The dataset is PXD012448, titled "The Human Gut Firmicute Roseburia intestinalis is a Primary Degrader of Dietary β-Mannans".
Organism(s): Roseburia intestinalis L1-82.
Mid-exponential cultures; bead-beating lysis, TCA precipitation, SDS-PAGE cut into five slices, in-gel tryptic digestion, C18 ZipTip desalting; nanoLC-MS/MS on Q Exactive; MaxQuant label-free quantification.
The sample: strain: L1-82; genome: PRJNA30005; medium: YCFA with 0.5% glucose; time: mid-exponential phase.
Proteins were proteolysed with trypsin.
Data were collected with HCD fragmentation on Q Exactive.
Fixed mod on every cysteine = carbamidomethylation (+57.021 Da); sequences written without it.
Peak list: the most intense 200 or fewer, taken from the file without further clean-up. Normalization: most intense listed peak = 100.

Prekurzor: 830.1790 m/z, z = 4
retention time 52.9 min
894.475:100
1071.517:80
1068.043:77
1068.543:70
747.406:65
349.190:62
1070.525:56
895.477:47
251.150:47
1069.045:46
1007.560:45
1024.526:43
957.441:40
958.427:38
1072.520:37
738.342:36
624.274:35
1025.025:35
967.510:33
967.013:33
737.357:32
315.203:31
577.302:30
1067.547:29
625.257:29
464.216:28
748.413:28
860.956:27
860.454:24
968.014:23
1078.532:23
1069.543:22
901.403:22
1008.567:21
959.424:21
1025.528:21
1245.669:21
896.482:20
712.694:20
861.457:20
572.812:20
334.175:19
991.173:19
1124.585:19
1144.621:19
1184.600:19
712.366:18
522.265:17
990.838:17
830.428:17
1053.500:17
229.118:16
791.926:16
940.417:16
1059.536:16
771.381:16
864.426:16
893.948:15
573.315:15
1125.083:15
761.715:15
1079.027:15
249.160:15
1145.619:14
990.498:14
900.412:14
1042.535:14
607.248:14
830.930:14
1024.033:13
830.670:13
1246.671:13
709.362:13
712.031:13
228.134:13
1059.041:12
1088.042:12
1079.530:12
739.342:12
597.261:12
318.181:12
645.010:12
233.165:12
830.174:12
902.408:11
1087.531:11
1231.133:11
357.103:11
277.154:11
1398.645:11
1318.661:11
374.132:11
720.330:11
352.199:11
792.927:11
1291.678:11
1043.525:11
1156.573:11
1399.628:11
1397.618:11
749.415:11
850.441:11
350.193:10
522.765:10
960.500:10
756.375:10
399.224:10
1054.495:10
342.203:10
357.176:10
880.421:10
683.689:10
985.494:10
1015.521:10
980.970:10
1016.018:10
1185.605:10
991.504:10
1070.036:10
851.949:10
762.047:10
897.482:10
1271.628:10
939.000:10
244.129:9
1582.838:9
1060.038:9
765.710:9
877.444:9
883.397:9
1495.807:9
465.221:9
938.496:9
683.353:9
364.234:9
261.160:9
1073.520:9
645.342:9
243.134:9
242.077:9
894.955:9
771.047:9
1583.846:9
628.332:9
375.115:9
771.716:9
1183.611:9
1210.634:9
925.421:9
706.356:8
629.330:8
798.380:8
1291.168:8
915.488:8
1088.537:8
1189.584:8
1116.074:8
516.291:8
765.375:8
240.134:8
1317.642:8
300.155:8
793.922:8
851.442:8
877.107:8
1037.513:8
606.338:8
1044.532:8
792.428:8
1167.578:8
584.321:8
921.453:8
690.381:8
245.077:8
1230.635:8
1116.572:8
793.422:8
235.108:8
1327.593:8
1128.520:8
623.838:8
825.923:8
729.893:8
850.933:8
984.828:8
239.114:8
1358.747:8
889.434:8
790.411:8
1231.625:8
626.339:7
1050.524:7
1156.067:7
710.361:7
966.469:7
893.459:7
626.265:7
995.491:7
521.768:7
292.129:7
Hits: {"NGSDLHLYGLLSN[Deamidated]GGVHSHITHLFGLLDMAK": "leaning, 75%", "N[Deamidated]GSDLHLYGLLSNGGVHSHITHLFGLLDMAK": "doubtful, 10%"}
Protein: 2,3-bisphosphoglycerate-independent phosphoglycerate mutase (gpmI, C7GDM9)
Position in protein: 107-137
Species: Roseburia intestinalis
Neutral mass: 3316.687 Da
Interpreted peaks, taking the likeliest candidate: 349.190 is y3, 464.216 is y4, 577.302 is y5, 690.381 is y6, 747.406 is y7, 894.475 is y8, 1007.560 is y9, 1144.621 is y10, 572.812 is y10++, 1245.669 is y11, 1358.747 is y12, 1495.807 is y13, 1582.838 is y14, 791.926 is y14++, 860.454 is y15++, 938.496 is y17++, 967.013 is y18++, 645.010 is y18+++, 1024.526 is y19++, 683.353 is y19+++, 1068.043 is y20++, 712.366 is y20+++, 1124.585 is y21++, 1291.168 is y24++, 374.132 is b4, 624.274 is b6, 737.357 is b7, 900.412 is b8, 957.441 is b9, 1070.525 is b10, 1183.611 is b11, 1087.531 is b21++, 1156.067 is b22++, 771.047 is b22+++, 990.498 is b28+++, 851.949 is y15-NH3++, 1015.521 is y19-H2O++, 1059.041 is y20-H2O++, 1116.074 is y21-NH3++, 242.077 is b3-NH3, 357.103 is b4-NH3, 607.248 is b6-NH3, 720.330 is b7-NH3, 883.397 is b8-NH3, 940.417 is b9-NH3, 1053.500 is b10-NH3, 1078.532 is b21-H2O++, 709.362 is a7, 1042.535 is a10, 825.923 is parent-NH3++++, 830.174 is parent++++, 229.118 is int(DL), 233.165 is int(LF-CO), 239.114 is int(TH), 249.160 is int(LY-CO), 251.150 is int(LH), 261.160 is int(LF), 277.154 is int(LY), 318.181 is int(LFG), 334.175 is int(LYG), 342.203 is int(LLD), 352.199 is int(HIT), 364.234 is int(LHL), 399.224 is int(GLLD), 350.193 is y3 iso1, 465.221 is y4 iso1, 573.315 is y10++ iso1, 645.342 is y18+++ iso1, 683.689 is y19+++ iso1, 710.361 is a7 iso1, 712.694 is y20+++ iso1, 748.413 is y7 iso1, 749.415 is y7 iso2, 771.381 is b22+++ iso1, 771.716 is b22+++ iso2, 792.428 is y14++ iso1, 792.927 is y14++ iso2, 793.422 is y14++ iso3, 830.428 is parent++++ iso1, 860.956 is y15++ iso1, 861.457 is y15++ iso2, 895.477 is y8 iso1, 896.482 is y8 iso2, 897.482 is y8 iso3, 939.000 is y17++ iso1, 967.510 is y18++ iso1, 968.014 is y18++ iso2, 990.838 is b28+++ iso1, 991.173 is b28+++ iso2, 991.504 is b28+++ iso3, 1008.567 is y9 iso1, 1016.018 is y19-H2O++ iso1, 1025.025 is y19++ iso1, 1025.528 is y19++ iso2, 1054.495 is b10-NH3 iso1, 1059.536 is y20-H2O++ iso1, 1060.038 is y20-H2O++ iso2, 1068.543 is y20++ iso1, 1069.045 is y20++ iso2, 1069.543 is y20++ iso3, 1079.027 is b21-H2O++ iso1, 1079.530 is b21-H2O++ iso2, 1088.042 is b21++ iso1, 1088.537 is b21++ iso2, 1116.572 is y21-NH3++ iso1, 1125.083 is y21++ iso1, 1145.619 is y10 iso1, 1156.573 is b22++ iso1, 1246.671 is y11 iso1, 1291.678 is y24++ iso1, 1583.846 is y14 iso1